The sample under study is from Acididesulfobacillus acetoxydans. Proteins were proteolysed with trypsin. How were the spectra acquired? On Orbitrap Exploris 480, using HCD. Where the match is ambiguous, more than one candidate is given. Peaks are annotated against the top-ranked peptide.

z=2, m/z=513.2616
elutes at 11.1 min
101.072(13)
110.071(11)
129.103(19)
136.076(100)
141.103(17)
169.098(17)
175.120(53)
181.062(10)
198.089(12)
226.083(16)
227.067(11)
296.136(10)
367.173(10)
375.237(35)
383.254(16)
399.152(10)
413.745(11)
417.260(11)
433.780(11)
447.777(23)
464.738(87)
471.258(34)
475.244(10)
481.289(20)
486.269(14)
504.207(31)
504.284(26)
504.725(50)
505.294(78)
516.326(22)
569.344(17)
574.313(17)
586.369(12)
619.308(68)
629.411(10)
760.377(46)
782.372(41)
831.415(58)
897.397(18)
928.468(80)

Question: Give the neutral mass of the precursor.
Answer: The m/z less the proton mass (1.00728), all multiplied by 2, is 1024.509 Da.

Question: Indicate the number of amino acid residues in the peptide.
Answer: Number of residues: 9.

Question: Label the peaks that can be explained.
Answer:
175.120 → y1
475.244 → y3
574.313 → y4
760.377 → y6
831.415 → y7
928.468 → y8
464.738 → y8^2
110.071 → immonium H
136.076 → immonium Y

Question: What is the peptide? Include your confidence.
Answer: PPAGEVYHR
Reliability: very high

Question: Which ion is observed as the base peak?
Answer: The signal at m/z 136.076 corresponds to immonium Y, namely the immonium ion of tyrosine.

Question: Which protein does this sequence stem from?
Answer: NADH-quinone oxidoreductase subunit D (nuoD, A0A8S0X0P8), residues 295 to 303.

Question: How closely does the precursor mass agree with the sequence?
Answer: The mass error is -0.4 ppm, as the calculated m/z is 513.2618.